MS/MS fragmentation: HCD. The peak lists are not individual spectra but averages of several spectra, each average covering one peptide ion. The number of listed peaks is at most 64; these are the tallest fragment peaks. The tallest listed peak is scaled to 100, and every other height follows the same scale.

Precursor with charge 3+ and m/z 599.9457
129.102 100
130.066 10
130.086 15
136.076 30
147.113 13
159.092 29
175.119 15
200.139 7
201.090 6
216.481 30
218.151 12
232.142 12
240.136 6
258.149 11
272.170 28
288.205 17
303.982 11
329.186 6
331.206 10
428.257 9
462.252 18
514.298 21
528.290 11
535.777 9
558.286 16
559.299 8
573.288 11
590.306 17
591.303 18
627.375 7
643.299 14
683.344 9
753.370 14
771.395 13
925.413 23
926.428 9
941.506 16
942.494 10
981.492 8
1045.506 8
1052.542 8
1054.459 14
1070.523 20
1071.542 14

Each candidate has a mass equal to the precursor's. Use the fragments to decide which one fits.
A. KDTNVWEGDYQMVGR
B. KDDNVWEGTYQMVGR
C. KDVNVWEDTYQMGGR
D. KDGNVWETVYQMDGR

Best fit: A
Matched b and y ions per candidate: 9 for A, 6 for B, 2 for C and 2 for D.

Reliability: 99%
Explained peaks: 136.076 [immonium Y], 159.092 [immonium W], 175.119 [y1], 232.142 [y2], 331.206 [y3], 462.252 [y4], 558.286 [b5], 559.299 [b5 M+1], 573.288 [y5-NH3], 590.306 [y5], 753.370 [y6], 925.413 [y8], 926.428 [y8 M+1], 1054.459 [y9]